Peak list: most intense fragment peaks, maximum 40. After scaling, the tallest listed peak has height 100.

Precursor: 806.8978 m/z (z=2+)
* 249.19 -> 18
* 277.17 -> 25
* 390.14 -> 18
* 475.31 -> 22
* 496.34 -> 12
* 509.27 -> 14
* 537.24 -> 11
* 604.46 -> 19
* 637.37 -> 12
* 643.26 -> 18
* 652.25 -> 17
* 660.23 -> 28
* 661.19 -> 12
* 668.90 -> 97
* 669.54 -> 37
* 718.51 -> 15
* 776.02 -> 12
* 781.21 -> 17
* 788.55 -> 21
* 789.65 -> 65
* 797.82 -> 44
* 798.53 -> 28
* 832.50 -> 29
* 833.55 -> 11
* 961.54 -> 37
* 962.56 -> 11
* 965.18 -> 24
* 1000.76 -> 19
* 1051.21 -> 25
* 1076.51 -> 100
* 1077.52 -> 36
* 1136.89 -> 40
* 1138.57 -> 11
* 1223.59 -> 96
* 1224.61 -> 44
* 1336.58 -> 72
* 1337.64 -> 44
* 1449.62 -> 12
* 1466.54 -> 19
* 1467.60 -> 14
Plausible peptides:
* YILFDENNENTLK - 0.99
Modified residues: none
Chemical formula: C72H109N17O25
Calculated monoisotopic mass: 1611.7781 Da
Cleavages seen: 9 of 12
Observed mass: 1611.781 Da
Matched peaks:
* 249.19 -> 18 (a2)
* 277.17 -> 25 (b2)
* 390.14 -> 18 (b3)
* 475.31 -> 22 (y4)
* 496.34 -> 12 (?)
* 509.27 -> 14 (a4)
* 537.24 -> 11 (b4)
* 604.46 -> 19 (y5)
* 637.37 -> 12 (?)
* 643.26 -> 18 (?)
* 652.25 -> 17 (b5)
* 660.23 -> 28 (?)
* 661.19 -> 12 (?)
* 668.90 -> 97 (y11^2+)
* 669.54 -> 37 (?)
* 718.51 -> 15 (y6)
* 776.02 -> 12 (?)
* 781.21 -> 17 (b6)
* 788.55 -> 21 (?)
* 789.65 -> 65 (?)
* 797.82 -> 44 (precursor-H2O^2+)
* 798.53 -> 28 (?)
* 832.50 -> 29 (y7)
* 833.55 -> 11 (y7 iso1)
* 961.54 -> 37 (y8)
* 962.56 -> 11 (y8 iso1)
* 965.18 -> 24 (?)
* 1000.76 -> 19 (?)
* 1051.21 -> 25 (?)
* 1076.51 -> 100 (y9)
* 1077.52 -> 36 (y9 iso1)
* 1136.89 -> 40 (?)
* 1138.57 -> 11 (b9)
* 1223.59 -> 96 (y10)
* 1224.61 -> 44 (y10 iso1)
* 1336.58 -> 72 (y11)
* 1337.64 -> 44 (y11 iso1)
* 1449.62 -> 12 (y12 or b12-NH3)
* 1466.54 -> 19 (b12)
* 1467.60 -> 14 (b12 iso1)

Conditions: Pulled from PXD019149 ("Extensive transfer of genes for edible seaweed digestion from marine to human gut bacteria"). Material from Bacteroides thetaiotaomicron was analysed. Recorded for this sample: strain: 3731. Cleaved with trypsin. For these measurements the instrument was LTQ Orbitrap Classic and fragmentation was done by CID. Expect fragment mass errors of up to 0.5 m/z.